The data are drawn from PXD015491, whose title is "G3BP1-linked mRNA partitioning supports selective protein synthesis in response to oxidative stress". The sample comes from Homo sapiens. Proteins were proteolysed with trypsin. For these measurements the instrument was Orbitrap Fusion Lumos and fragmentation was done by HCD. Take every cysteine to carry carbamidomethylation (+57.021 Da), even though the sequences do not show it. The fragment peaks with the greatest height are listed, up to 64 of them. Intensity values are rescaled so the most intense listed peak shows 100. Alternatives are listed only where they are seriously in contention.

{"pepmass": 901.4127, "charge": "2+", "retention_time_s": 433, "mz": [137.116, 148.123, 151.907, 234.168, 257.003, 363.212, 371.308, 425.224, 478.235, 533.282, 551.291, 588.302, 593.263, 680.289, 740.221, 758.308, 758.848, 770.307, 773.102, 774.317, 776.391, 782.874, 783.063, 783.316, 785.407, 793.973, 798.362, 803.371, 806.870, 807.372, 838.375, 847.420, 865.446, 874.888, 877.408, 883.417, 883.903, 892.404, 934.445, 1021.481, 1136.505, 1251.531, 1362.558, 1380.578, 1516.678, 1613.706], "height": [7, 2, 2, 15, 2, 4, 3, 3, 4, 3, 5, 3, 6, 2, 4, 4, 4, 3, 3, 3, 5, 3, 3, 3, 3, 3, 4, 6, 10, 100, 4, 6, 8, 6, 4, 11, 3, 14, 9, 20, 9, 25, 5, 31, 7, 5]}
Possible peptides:
* STPK(+8)EDDSSASTSQSTR(+10) (0.99)
Error: +0.9 ppm
Organism: Homo sapiens
Precursor neutral mass: 1800.811 Da
Interpreted peaks: 588.302 = y5; 776.391 = y7; 847.420 = y8; 934.445 = y9; 1021.481 = y10; 1136.505 = y11; 1251.531 = y12; 1380.578 = y13; 758.848 = y14^2; 807.372 = y15^2; 551.291 = b5; 1516.678 = b15; 1362.558 = y13-18; 798.362 = y15-18^2; 533.282 = b5-18; 892.404 = prec-18^2; 234.168 = internal-PK(+8); 363.212 = internal-PK(+8)E; 593.263 = internal-PK(+8)EDD